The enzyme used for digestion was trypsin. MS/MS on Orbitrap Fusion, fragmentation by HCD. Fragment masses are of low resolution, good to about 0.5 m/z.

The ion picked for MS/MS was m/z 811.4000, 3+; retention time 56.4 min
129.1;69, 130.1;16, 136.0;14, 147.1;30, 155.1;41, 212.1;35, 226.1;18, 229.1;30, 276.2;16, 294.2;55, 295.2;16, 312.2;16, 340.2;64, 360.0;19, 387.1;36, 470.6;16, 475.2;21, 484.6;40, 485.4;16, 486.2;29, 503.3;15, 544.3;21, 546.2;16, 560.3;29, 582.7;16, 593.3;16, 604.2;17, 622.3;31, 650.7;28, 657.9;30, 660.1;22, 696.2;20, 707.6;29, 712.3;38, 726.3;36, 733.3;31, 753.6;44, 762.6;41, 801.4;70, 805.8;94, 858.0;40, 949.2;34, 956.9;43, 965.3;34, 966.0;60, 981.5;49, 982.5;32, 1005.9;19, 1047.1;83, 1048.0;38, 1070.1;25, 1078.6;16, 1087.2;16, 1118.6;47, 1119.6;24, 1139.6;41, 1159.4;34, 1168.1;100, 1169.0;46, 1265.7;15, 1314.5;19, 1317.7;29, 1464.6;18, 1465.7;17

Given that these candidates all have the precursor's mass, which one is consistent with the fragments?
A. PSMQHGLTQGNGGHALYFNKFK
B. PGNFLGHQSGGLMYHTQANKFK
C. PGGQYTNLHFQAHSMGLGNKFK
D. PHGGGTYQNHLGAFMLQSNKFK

Best fit: C

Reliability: high, 99%
Interpreted peaks: y1-H2O = 129.1 | Y immonium = 136.0 | y1 = 147.1 | b2 = 155.1 | b3 = 212.1 | y2-H2O = 276.2 | y2 = 294.2 | a4 = 312.2 | b4 = 340.2 | a5 = 475.2 | b13(3+) or b9(2+) = 484.6 | b5-NH3 = 486.2 | b5 = 503.3 | y5 = 593.3 | b6 = 604.2 | b11(2+) = 622.3 | b12(2+) = 657.9 | b13(2+) = 726.3 | y13(2+) = 733.3 | y14(2+) = 801.4 | y15(2+) = 858.0 | b18(2+) = 949.2 | y17(2+) = 965.3 | y9 = 981.5 | y9 isotope = 982.5 | b19(2+) = 1005.9 | y18(2+) = 1047.1 | b20(2+) = 1070.1 | y10 = 1118.6 | y10 isotope = 1119.6 | y20(2+) = 1139.6 | y21(2+) = 1168.1 | y12 = 1317.7 | y13 = 1464.6 | y13 isotope = 1465.7